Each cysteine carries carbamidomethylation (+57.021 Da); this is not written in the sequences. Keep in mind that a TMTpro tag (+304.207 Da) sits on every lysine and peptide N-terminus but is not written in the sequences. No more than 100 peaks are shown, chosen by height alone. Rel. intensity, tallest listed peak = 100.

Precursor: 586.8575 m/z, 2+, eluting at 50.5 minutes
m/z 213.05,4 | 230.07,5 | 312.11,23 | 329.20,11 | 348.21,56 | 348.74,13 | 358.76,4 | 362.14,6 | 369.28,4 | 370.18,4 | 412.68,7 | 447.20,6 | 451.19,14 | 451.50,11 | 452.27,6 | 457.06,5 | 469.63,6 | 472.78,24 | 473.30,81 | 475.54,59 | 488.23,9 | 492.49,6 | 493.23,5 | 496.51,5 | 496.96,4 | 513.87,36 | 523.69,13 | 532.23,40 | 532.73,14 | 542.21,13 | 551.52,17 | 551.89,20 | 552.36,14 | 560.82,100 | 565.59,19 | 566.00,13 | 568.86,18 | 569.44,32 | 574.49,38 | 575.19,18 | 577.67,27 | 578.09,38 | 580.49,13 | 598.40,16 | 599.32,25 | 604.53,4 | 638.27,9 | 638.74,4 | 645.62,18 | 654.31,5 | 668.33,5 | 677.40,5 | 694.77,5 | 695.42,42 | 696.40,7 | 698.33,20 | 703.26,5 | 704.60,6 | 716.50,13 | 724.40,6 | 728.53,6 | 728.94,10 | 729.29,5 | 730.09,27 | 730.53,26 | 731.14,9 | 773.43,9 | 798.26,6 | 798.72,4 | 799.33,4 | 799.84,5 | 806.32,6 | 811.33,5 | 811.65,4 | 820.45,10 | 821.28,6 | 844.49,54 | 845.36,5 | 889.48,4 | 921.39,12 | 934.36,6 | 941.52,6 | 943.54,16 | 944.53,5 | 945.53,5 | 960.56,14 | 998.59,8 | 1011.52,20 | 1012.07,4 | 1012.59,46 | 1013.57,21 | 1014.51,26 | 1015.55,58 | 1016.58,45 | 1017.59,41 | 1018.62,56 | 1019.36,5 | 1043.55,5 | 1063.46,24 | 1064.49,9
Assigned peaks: y3 (329.20), y7 (599.32), y8 (698.33), y9 (811.65), b1 (362.14), b2 (475.54), b3 (574.49), b4 (645.62), b5 (716.50), b6 (773.43), b7 (844.49), b8 (941.52), b9 (998.59), y3-NH3 (312.11), parent-H2O^2+ (578.09), b7 isotope (845.36)
Peptide call: GLVAAGAPGR [99%]
Formula: C45[13C]7H90N14[15N]2O14
Calculated mass: 1171.6998 Da
Matched intensity: 20%
Backbone bonds with an ion: 9 of 9
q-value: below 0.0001
From protein: Uncharacterized protein (KY5_3554, A0A291QAB7)
Taxon: Streptomyces formicae

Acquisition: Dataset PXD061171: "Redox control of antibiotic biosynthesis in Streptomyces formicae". Taxonomy: Streptomyces formicae. Experimental condition: material: whole-cell biomass; medium: SFM agar; time: 5 days growth. Cleavage enzyme: trypsin. The instrument in this experiment was Orbitrap Eclipse; ions were fragmented by CID. The fragment scans are low resolution (about ±0.5 m/z).